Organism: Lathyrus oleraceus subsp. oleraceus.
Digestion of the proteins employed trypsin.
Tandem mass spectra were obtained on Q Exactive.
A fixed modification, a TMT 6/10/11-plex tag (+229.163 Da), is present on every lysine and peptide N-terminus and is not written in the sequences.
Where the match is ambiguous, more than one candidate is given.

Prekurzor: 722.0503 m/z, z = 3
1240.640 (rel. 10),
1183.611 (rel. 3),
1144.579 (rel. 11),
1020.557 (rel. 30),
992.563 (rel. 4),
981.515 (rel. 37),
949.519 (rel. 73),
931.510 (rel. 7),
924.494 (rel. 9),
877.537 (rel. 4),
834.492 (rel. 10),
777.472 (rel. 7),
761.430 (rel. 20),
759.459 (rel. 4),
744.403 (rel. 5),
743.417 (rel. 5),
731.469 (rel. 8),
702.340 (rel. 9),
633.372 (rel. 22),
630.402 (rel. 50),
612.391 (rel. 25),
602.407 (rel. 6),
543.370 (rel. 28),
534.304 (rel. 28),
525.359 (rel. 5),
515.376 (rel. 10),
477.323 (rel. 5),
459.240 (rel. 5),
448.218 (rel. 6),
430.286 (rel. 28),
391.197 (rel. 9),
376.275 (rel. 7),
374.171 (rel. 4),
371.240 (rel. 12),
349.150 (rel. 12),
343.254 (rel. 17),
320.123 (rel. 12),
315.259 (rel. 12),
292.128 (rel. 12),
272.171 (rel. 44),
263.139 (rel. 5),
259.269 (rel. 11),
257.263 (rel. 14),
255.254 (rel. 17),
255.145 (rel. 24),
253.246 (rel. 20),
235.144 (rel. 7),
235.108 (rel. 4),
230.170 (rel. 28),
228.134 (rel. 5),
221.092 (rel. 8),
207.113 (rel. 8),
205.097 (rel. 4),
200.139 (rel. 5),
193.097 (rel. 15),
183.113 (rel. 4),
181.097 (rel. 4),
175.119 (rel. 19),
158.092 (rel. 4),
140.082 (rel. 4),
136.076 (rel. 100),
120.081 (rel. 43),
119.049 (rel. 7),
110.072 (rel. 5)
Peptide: ISLSFGDAYGYQVYVPR 0.99
Mods: only the fixed ones; Formula: C99[13C]4H151N22[15N]O28; Precursor mass error: +4.0 ppm; Explained intensity: 87%; Cleavages seen: 16 of 16; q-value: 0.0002; Species: Pisum sativum; Order not fixed by the main ion series: none
Labelled peaks: 175.119 -> y(1)+, 272.171 -> y(2)+, 371.240 -> y(3)+, 534.304 -> y(4)+, 633.372 -> y(5)+, 761.430 -> y(6)+, 924.494 -> y(7)+, 981.515 -> y(8)+, 1144.579 -> y(9)+, 343.254 -> b(1)+, 430.286 -> b(2)+, 543.370 -> b(3)+, 630.402 -> b(4)+, 777.472 -> b(5)+, 834.492 -> b(6)+, 949.519 -> b(7)+, 1020.557 -> b(8)+, 1183.611 -> b(9)+, 1240.640 -> b(10)+, 158.092 -> y(1)-NH3+, 255.145 -> y(2)-NH3+, 744.403 -> y(6)-NH3+, 525.359 -> b(3)-H2O+, 612.391 -> b(4)-H2O+, 759.459 -> b(5)-H2O+, 931.510 -> b(7)-H2O+, 315.259 -> a(1)+, 515.376 -> a(3)+, 602.407 -> a(4)+, 992.563 -> a(8)+, 193.097 -> int YG-CO, 200.139 -> int QV-CO, 205.097 -> int FG, 207.113 -> int SF-CO, 221.092 -> int YG, 228.134 -> int QV, 235.108 -> int SF, 235.144 -> int VY-CO, 263.139 -> int VY, 292.128 -> int YQ, 320.123 -> int FGD, 349.150 -> int GYQ, 391.197 -> int YQV, 448.218 -> int GYQV, 120.081 -> immonium F, 136.076 -> immonium Y, 230.170 -> whole tag